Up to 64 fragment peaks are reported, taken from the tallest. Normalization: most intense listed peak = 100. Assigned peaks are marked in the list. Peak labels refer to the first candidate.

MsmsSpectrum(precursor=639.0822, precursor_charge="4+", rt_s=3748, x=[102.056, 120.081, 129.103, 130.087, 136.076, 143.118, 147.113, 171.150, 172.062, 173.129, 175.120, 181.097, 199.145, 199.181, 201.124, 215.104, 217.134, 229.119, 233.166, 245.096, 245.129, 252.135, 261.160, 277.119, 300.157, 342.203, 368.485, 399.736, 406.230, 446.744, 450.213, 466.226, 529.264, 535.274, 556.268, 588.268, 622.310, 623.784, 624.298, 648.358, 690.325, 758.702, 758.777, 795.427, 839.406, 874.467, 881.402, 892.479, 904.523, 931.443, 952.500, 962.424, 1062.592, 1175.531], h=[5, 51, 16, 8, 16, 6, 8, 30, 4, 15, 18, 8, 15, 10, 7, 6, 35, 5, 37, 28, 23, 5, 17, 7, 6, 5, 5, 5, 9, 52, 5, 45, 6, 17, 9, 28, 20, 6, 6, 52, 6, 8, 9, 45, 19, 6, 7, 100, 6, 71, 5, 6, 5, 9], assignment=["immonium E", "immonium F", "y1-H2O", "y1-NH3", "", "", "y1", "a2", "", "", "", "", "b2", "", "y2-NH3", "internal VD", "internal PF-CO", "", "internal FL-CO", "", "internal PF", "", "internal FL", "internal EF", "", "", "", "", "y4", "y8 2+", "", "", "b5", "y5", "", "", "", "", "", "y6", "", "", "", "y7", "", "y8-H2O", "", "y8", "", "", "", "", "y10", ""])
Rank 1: VVDNTTAKEFADSLGIPFLETSAK
Probability: 90%
Precursor mass error: -0.5 ppm
Bond coverage: 9 of 23
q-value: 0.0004
Precursor neutral mass: 2552.300 Da
Residues whose order the peaks leave open: D3-T5, T6-L14, G15-I16, T21-A23

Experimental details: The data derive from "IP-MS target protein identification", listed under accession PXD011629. The enzyme used for digestion was trypsin. Tandem mass spectra were obtained by HCD.